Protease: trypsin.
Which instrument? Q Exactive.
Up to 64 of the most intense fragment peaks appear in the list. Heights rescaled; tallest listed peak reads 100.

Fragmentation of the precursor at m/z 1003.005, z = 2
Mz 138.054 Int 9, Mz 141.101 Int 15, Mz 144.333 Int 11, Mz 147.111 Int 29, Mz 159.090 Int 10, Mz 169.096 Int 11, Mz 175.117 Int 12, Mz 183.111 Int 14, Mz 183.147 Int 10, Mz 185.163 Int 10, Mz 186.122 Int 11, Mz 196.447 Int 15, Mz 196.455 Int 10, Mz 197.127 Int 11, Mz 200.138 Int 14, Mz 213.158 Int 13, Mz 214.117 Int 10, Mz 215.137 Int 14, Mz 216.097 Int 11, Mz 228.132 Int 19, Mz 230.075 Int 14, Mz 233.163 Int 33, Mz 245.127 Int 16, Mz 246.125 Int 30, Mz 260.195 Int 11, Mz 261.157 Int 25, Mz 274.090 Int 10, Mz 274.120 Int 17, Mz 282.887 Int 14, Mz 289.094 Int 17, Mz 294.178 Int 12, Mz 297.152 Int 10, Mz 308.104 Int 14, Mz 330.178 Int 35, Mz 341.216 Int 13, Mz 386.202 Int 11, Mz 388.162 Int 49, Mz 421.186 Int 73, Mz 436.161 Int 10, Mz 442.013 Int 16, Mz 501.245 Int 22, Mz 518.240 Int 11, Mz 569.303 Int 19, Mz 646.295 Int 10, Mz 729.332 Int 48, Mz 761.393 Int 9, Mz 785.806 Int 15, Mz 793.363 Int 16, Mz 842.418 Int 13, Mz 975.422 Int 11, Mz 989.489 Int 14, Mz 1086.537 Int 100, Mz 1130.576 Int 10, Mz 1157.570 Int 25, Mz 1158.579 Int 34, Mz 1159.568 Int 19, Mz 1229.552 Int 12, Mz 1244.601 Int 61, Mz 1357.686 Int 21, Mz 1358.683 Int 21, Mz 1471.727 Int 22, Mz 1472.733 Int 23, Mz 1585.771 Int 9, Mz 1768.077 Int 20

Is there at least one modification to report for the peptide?
Yes. To report: carbamidomethylation on C3 and carbamidomethylation on C12.

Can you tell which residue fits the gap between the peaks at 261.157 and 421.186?
The separation is 160.029, consistent with cysteine (C) with carbamidomethylation at residue mass 160.031.

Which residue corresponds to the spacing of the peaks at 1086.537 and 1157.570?
For a gap of 71.033, the match is alanine (A), with residue mass 71.037.

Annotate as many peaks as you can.
147.111 y1 +K; 294.178 y2 +F; 569.303 y4 +QF; 729.332 y5 +C(cam); 842.418 y6 +I; 989.489 y7 +F; 1086.537 y8 +P; 1157.570 y9 +A; 1244.601 y10 +S; 1357.686 y11 +L; 1471.727 y12 +N; 261.157 b2 +LF; 421.186 b3 +C(cam); 761.393 b6 +LNL; 233.163 a2; 141.101 int AP-CO; 169.096 int AP; 200.138 int LN-CO; 228.132 int LN; 245.127 int PF; 246.125 int C(cam)L-CO; 274.120 int C(cam)L; 289.094 int C(cam)Q; 308.104 int FC(cam); 341.216 int LNL; 386.202 int NLSA; 388.162 int C(cam)LN; 436.161 int C(cam)QF; 501.245 int C(cam)LNL; 518.240 int PFIC(cam); 646.295 int PFIC(cam)Q; 793.363 int PFIC(cam)QF; 1158.579 y9 iso1; 1358.683 y11 iso1; 1472.733 y12 iso1

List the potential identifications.
LFC(cam)LNLSAPFIC(cam)QFFK
Match probability: 0.99
Competing matches: none

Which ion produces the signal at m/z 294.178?
Assignment for m/z 294.178: y2, i.e. the last 2 residues (FK), charge 1+.